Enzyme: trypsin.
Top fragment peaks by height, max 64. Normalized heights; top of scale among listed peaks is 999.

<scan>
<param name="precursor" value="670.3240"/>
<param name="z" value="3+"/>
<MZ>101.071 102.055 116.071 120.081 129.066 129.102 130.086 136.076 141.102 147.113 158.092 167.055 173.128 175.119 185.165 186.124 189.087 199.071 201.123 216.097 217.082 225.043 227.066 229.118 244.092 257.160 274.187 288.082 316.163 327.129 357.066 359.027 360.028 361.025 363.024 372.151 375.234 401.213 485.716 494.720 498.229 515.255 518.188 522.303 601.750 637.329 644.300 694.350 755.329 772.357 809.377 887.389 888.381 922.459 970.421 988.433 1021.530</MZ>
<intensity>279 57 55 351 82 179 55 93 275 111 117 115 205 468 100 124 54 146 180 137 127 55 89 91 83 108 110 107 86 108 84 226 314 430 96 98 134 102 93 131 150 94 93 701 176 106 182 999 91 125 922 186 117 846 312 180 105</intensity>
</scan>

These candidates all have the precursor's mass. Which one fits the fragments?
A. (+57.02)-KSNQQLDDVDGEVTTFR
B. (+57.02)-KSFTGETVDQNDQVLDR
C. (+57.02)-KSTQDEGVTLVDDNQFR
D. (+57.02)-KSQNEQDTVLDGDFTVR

D, sequence (+57.02)-KSQNEQDTVLDGDFTVR.

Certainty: 85%
Matched peaks: [(694.350, "y6"), (809.377, "y7"), (922.459, "y8"), (522.303, "y4"), (175.119, "y1"), (120.081, "F immonium"), (970.421, "b8-H2O"), (101.071, "Q immonium"), (173.128, "internal TV-CO"), (887.389, "b7"), (644.300, "b5"), (988.433, "b8"), (201.123, "internal TV"), (498.229, "b4-NH3"), (199.071, "internal DT-H2O"), (216.097, "internal SQ"), (375.234, "y3"), (494.720, "b8²⁺"), (217.082, "internal DT"), (772.357, "b6"), (186.124, "b1"), (158.092, "y1-NH3"), (274.187, "y2"), (257.160, "y2-NH3"), (288.082, "internal DGD"), (637.329, "y5"), (1021.530, "y9"), (401.213, "b3"), (372.151, "internal QNE"), (515.255, "b4"), (485.716, "b8-H2O²⁺"), (755.329, "b6-NH3"), (229.118, "internal LD"), (244.092, "internal NE"), (102.055, "E immonium"), (189.087, "internal DT-CO")]